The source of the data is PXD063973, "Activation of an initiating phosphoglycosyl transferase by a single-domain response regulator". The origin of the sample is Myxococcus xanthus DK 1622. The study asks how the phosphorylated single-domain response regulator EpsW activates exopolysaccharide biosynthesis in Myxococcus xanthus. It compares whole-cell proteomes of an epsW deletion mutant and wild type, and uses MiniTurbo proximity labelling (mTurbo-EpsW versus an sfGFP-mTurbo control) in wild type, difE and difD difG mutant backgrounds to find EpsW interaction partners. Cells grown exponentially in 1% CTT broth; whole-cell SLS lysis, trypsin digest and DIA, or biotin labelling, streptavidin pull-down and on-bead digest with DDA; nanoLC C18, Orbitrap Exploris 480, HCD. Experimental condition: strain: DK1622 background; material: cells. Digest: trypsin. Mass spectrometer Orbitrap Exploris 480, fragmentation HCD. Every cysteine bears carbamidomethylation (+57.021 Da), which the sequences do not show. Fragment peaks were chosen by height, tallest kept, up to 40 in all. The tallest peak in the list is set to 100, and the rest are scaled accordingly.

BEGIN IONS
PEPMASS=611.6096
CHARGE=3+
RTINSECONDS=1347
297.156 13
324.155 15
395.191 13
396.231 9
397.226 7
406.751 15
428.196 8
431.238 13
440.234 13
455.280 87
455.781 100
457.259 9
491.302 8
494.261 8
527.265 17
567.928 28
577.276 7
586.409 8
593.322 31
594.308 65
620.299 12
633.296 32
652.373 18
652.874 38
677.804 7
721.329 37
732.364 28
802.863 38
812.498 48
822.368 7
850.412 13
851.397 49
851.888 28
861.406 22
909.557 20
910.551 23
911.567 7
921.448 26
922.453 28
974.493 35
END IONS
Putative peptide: MPYSDFTSLSDEERR (very likely)
Calculated mass: 1831.8047 Da
Precursor mass error: +1.2 ppm
Explained intensity: 17%
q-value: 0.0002
Source protein: Methyltransferase type 11 domain-containing protein (MXAN_4369, Q1D481)
Position in protein: 188-202
Protein's organism: Myxococcus xanthus
Measured neutral mass: 1831.807 Da
Stretches of unproven order: F6-R15
Matched peaks: 620.30 (y10^2); 677.80 (y11^2); 721.33 (y12^2); 802.86 (y13^2); 851.40 (y14^2); 567.93 (y14^3)
Looks chimeric with: VPAQMPPEAPPELVAKR (3+, m/z 610.67): 527.27 (b5); 812.50 (y7); 850.41 (b8); 921.45 (b9)